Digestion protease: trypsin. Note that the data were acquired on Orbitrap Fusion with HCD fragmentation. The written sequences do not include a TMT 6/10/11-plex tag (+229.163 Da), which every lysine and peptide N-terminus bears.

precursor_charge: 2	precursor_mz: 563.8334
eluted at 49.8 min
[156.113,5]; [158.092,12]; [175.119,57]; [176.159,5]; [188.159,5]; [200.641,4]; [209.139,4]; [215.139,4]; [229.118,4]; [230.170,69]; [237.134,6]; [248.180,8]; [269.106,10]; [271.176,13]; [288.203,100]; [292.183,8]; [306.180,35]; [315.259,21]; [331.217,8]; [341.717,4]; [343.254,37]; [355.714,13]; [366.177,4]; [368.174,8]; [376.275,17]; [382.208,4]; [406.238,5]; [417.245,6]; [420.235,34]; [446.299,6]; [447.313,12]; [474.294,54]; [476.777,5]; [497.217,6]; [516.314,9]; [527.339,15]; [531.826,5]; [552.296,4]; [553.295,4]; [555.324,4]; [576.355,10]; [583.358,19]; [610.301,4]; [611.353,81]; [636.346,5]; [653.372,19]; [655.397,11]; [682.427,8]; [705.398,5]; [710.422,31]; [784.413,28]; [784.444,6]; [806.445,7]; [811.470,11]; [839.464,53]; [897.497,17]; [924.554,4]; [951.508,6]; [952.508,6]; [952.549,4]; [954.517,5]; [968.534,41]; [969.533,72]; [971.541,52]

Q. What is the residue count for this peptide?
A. 7 residues long.

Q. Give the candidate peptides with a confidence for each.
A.
  LMHVELR, 99%

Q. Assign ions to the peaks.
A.
ion	m/z
y(1)-NH3	158.092
y(1)	175.119
internal HV-CO	209.139
internal VE	229.118
whole tag	230.170
internal HV	237.134
internal MH	269.106
y(2)-NH3	271.176
y(2)	288.203
a(1)	315.259
b(1)	343.254
b(4)^2+	355.714
internal HVE	366.177
internal MHV	368.174
y(3)	417.245
b(5)^2+	420.235
a(2)	446.299
b(2)	474.294
b(6)^2+	476.777
internal MHVE	497.217
y(4)	516.314
precursor-NH3^2+	555.324
a(3)	583.358
b(3)	611.353
y(5)-NH3	636.346
y(5)	653.372
a(4)	682.427
b(4)	710.422
y(6)	784.413
a(5)	811.470
b(5)	839.464
a(6)	924.554
b(6)	952.549
Probably mixed in: TPVQEVTEEAK, charge 3, m/z 563.65; its peaks: y(1) 376.275, y(2) 447.313, b(3) 527.339, y(3) 576.355, b(4) 655.397, y(4) 705.398, b(5) 784.444, y(5) 806.445